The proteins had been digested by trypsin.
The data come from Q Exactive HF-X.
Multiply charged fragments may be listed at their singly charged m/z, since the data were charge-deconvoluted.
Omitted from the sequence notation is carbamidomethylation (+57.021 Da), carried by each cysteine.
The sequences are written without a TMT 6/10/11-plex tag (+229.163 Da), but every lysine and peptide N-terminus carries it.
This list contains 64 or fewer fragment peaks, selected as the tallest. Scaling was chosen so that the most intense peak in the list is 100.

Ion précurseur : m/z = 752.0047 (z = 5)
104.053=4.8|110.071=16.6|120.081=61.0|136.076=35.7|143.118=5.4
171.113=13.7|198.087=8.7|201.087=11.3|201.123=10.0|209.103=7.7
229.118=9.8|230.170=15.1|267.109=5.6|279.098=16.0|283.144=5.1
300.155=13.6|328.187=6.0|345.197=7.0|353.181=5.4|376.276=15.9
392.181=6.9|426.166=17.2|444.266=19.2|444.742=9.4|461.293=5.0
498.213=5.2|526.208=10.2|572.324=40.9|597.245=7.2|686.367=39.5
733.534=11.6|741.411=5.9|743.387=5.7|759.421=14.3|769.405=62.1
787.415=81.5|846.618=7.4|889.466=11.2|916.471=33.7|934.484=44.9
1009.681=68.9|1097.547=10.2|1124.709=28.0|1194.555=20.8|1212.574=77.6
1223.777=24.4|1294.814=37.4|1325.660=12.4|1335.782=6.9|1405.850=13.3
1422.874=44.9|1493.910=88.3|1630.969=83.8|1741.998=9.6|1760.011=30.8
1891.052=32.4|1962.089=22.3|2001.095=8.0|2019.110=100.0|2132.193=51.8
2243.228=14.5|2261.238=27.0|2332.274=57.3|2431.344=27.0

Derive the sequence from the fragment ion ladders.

The precursor's neutral mass is 3754.987 Da, given m/z 752.0047 and charge 5+.

y ladder, starting at 19.018 for water plus a proton, read from the C-terminus:
y1 376.276: +357.258 = K(+229.16)
y2 733.534: +357.258 = K(+229.16)
y3 846.618: +113.084 = L/I
y4 1009.681: +163.063 = Y
y5 1124.709: +115.028 = D
y6 1223.777: +99.068 = V
y7 1294.814: +71.037 = A
y8 1422.874: +128.060 = Q
y9 1493.910: +71.036 = A
y10 1630.969: +137.059 = H
y11 1760.011: +129.042 = E
y12 1891.052: +131.041 = M
y13 1962.089: +71.037 = A
y14 2019.110: +57.021 = G
y15 2132.193: +113.083 = L/I
y16 2261.238: +129.045 = E
y17 2332.274: +71.036 = A
y18 2431.344: +99.070 = V
What is left from the last y ion to MH+: 1324.65 = a gap of unknown composition

We read the b series from the N-terminus, starting from a proton (1.007):
b1 345.197: +344.190 = D with the terminal +229.16
b2 444.266: +99.069 = V
b3 572.324: +128.058 = Q
b4 686.367: +114.043 = N
b5 787.415: +101.048 = T
b6 934.484: +147.069 = F
b7 1097.547: +163.063 = Y
b8 1212.574: +115.027 = D
b9 1325.660: +113.086 = L/I

Match = DVQNTFYDIVAELGAMEHAQAVDYIKK, mass (calc.) = 3754.985 Da. Caveat: nothing in these steps tells L from I.

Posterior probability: 99%
What each peak is: 376.276 is y1, 733.534 is y2, 846.618 is y3, 1009.681 is y4, 1124.709 is y5, 1223.777 is y6, 1294.814 is y7, 1422.874 is y8, 1493.910 is y9, 1630.969 is y10, 1760.011 is y11, 1891.052 is y12, 1962.089 is y13, 2019.110 is y14, 2132.193 is y15, 2261.238 is y16, 2332.274 is y17, 2431.344 is y18, 345.197 is b1, 444.266 is b2, 572.324 is b3, 686.367 is b4, 787.415 is b5, 934.484 is b6, 1097.547 is b7, 1212.574 is b8, 1325.660 is b9, 1405.850 is y8-NH3, 1741.998 is y11-H2O, 2001.095 is y14-H2O, 2243.228 is y16-H2O, 769.405 is b5-H2O, 916.471 is b6-H2O, 1194.555 is b8-H2O, 759.421 is a5, 143.118 is internal VA-CO, 171.113 is internal VA, 201.087 is internal AE, 201.123 is internal DI-CO, 209.103 is internal HA, 229.118 is internal DI, 267.109 is internal EH, 279.098 is internal YD, 300.155 is internal VAE, 328.187 is internal DIV, 392.181 is internal YDI, 426.166 is internal FYD, 104.053 is immonium M, 110.071 is immonium H, 120.081 is immonium F, 136.076 is immonium Y, 230.170 is tag ion